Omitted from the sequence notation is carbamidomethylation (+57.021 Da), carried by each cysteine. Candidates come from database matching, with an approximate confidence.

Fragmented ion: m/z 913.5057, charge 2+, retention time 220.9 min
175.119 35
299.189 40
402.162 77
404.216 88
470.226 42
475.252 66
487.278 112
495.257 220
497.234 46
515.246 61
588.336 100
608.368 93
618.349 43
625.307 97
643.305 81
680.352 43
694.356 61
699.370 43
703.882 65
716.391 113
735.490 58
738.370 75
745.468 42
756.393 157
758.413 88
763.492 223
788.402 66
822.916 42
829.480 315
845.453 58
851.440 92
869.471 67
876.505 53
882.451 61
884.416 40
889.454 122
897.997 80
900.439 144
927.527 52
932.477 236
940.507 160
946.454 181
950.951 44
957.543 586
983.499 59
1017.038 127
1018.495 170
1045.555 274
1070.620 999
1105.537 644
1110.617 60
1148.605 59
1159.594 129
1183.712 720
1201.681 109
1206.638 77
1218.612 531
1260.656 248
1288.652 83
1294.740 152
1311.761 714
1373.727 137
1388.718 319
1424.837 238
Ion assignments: {"402.16": "b(4)", "404.22": "y(4)", "475.25": "y(5)", "497.23": "b(5)-H2O", "515.25": "b(5)", "588.34": "y(6)", "643.31": "b(6)", "699.37": "y(7)-NH3", "716.39": "y(7)", "738.37": "b(7)-H2O", "756.39": "b(7)", "829.48": "y(8)", "869.47": "b(8)", "940.51": "y(9)-NH3", "957.54": "y(9)", "1070.62": "y(10)", "1110.62": "b(10)", "1183.71": "y(11)", "1294.74": "y(12)-NH3", "1311.76": "y(12)", "1424.84": "y(13)"}
Peptide matches:
1. SANELQLLQLQLAGAEK, 0.99
Modifications: none | Theoretical neutral mass: 1824.9945 Da | Mass error: +1.3 ppm | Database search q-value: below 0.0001 | Measured neutral mass: 1824.997 Da

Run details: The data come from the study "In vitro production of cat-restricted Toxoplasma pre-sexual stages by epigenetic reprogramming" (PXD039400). Organisms in this study: Homo sapiens and Toxoplasma gondii RH. Conditions of this sample: strain: RH AP2XII-1 mAID / AP2XI-2 mAID; material: infected human foreskin fibroblast cells; genotype: AP2XII-1 and AP2XI-2 conditional double knockdown (auxin-inducible degron); treatment: indole-3-acetic acid (AP2 depletion); time: 48 h; medium: DMEM with 10% fetal bovine serum. Proteolytic enzyme: trypsin. MS/MS acquired on Q Exactive HF.